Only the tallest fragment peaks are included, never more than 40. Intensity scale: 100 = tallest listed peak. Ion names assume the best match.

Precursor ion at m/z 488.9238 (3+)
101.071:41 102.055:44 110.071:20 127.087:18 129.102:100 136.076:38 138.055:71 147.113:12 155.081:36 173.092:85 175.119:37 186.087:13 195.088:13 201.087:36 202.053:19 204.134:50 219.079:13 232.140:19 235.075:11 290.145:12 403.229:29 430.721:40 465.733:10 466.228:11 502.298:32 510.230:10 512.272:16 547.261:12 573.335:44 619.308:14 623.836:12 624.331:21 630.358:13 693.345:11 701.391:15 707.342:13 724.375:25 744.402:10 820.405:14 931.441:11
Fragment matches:
y2: 204.134
y5: 573.335
y6: 630.358
y7: 701.391
y10 2+: 512.272
b2: 201.087
y12-NH3 2+: 624.331
a2: 173.092
Q immonium: 101.071
E immonium: 102.055
H immonium: 110.071
Likeliest peptide: AEQLGHQAGQQIKG
Posterior probability: 90%
Other candidates: none
PTMs: none
Chemical formula: C61H101N21O21
Share of listed intensity explained: 37%
Bond coverage: 6 of 13
Order taken from the database: A1-E2, Q3-L4, G5-Q7, Q10-I12, K13-G14

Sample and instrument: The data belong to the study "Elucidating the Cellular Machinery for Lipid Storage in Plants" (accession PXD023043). The origin of the sample is Nicotiana benthamiana. Conditions of this sample: material: leaf GFP affinity capture eluate; extract: GFP-Trap pull-down, in-gel trypsin digest. The digest was prepared with trypsin. Spectra from Q Exactive.